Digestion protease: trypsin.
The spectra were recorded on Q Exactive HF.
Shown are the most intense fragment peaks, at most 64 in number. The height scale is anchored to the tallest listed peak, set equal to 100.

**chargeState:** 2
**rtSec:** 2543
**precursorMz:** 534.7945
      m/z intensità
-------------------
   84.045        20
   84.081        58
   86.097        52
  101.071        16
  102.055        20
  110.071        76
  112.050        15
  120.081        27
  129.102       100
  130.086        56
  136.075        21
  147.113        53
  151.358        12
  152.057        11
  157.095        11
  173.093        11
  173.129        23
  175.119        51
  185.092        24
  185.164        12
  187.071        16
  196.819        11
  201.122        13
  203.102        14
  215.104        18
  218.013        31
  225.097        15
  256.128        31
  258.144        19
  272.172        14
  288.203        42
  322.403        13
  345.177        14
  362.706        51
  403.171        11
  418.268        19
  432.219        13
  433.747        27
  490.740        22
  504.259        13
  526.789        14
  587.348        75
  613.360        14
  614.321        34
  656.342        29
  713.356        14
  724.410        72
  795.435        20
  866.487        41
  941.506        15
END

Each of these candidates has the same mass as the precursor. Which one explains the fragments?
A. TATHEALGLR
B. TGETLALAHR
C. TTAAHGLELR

Answer: C
Series b and y, matched ions: 4 for A, 1 for B and 10 for C.

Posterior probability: 0.99
Ions assigned:
* 110.071 = H immonium
* 587.348 = y5
* 724.410 = y6
* 86.097 = L/I immonium
* 175.119 = y1
* 362.706 = y6²⁺
* 288.203 = y2
* 866.487 = y8
* 256.128 = b3-H2O
* 433.747 = y8²⁺
* 185.092 = b2-H2O
* 102.055 = E immonium
* 795.435 = y7
* 84.045 = E-H2O immonium
* 203.102 = b2
* 345.177 = b4
* 173.093 = TA internal